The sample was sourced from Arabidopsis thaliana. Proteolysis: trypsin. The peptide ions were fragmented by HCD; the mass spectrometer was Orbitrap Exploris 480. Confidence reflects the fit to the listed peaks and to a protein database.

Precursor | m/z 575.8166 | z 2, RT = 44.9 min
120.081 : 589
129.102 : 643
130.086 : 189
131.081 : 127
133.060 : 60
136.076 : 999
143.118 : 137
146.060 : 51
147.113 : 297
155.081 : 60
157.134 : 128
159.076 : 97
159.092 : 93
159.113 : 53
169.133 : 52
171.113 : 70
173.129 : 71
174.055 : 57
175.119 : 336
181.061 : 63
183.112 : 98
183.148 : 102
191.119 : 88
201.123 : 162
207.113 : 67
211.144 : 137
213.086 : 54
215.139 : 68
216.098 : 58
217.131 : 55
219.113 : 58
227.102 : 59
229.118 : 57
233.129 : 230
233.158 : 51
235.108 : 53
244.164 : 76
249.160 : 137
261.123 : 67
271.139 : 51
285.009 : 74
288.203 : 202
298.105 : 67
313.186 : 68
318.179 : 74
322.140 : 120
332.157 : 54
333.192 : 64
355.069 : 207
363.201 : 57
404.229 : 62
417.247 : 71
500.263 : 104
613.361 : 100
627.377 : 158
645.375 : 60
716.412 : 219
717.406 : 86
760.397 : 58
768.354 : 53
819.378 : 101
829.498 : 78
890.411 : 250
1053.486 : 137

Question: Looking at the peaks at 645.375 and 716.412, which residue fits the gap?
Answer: A difference of 71.037 is observed; it matches alanine (A), residue mass 71.037.

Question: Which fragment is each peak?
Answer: 147.11: y1 +K, 333.19: y2 +W, 404.23: y3 +A, 645.38: y5 +LQ, 716.41: y6 +A, 829.50: y7 +I, 159.08: b2 +SA, 322.14: b3 +Y, 129.10: y1-H2O, 130.09: y1-NH3, 131.08: a2, 313.19: int. ALQ, 136.08: imm(Y), 159.09: imm(W)

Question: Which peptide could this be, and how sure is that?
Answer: SAYIALQAWK
Estimated probability: 0.99

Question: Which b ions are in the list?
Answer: b2 and b3.

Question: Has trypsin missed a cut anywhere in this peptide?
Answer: None were missed.

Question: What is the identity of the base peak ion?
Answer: That's imm(Y) at m/z 136.076, in other words the immonium ion of tyrosine.